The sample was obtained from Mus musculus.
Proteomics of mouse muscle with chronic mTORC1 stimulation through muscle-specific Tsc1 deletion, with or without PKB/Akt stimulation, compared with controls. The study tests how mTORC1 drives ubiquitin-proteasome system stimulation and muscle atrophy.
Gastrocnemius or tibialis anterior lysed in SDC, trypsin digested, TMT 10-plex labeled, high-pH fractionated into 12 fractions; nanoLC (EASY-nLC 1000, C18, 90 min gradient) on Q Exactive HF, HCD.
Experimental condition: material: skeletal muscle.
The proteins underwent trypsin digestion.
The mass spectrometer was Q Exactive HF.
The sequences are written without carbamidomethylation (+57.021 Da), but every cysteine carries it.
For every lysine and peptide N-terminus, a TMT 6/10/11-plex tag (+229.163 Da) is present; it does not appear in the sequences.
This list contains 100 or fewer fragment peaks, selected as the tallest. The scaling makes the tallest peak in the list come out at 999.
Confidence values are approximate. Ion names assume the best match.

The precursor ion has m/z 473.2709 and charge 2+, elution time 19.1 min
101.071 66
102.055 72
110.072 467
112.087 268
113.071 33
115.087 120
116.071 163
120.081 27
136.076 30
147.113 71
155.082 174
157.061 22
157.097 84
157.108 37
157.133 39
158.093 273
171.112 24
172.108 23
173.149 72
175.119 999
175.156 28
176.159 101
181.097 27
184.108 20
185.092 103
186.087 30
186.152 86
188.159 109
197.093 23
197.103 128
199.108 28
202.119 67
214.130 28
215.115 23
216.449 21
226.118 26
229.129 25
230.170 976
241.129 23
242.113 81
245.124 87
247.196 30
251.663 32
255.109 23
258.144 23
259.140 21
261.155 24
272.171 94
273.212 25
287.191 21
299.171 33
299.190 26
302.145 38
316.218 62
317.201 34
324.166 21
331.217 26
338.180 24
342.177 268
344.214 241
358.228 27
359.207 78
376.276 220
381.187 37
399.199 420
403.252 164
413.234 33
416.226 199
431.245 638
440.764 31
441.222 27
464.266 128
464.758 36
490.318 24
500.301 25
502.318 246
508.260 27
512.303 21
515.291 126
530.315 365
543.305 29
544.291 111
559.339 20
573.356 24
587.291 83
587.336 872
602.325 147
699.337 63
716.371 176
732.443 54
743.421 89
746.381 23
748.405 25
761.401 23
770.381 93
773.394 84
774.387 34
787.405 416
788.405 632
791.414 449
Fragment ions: imm R-NH3 = 112.087 | internal GP = 155.082 | internal VG = 157.097 | y1-H2O = 157.108 | y1-NH3 = 158.093 | y1 = 175.119 | internal PS = 185.092 | intact tag = 230.170 | internal GPS = 242.113 | y2-NH3 = 245.124 | a1 = 316.218 | y3-NH3 = 342.177 | b1 = 344.214 | y3 = 359.207 | y4-NH3 = 399.199 | a2 = 403.252 | b2-H2O = 413.234 | y4 = 416.226 | b2 = 431.245 | p-H2O 2+ = 464.266 | p-NH3 2+ = 464.758 | a3 = 502.318 | b3-H2O = 512.303 | y5 = 515.291 | b3 = 530.315 | a4 = 559.339 | b4 = 587.336 | y6 = 602.325
First choice: NSVGPSR
ID confidence: 0.99
Elemental formula: C36[13C]4H69N12[15N]O13; Intensity explained: 57%; Bond coverage: 5 of 6; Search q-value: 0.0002